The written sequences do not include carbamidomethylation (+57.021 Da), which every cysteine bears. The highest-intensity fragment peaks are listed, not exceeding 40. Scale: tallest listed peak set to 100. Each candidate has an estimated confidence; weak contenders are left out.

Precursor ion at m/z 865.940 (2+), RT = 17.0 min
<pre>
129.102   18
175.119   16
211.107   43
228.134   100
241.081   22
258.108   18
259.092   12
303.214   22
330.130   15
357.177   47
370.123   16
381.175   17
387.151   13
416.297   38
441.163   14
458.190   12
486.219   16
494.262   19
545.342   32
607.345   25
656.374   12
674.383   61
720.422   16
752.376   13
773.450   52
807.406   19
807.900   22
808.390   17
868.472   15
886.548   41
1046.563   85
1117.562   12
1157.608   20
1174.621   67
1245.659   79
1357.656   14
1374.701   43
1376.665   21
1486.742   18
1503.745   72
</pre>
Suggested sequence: VQEEAQCLVEELRK (confidence 99%)
Mods: only the fixed ones
Intensity explained: 77%
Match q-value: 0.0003
Neutral mass: 1729.865 Da
Order not shown by the fragments: V1-Q2, C7-L8, R13-K14
Fragment assignments:
y1-H2O 129.10
b2-NH3 211.11
b2 228.13
int(EE-H2O) 241.08
int(QE) 258.11
int(EE) 259.09
y2 303.21
int(EEA) 330.13
b3 357.18
int(QEE) 387.15
y3 416.30
int(QEEA) 458.19
b4 486.22
y4 545.34
y5-H2O 656.37
y5 674.38
y12++ 752.38
y6 773.45
y13-H2O++ 807.41
y13-NH3++ 807.90
y8 1046.56
y9 1174.62
y10 1245.66
y11 1374.70
y12 1503.75

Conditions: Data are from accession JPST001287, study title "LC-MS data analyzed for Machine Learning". The sample material stems from Mus musculus. Sample details: strain: C57BL/6; material: liver; health: healthy adult male; extract: tryptic and Lys-C peptides. Proteins were subjected to digestion with trypsin. Acquisition was done on Q Exactive.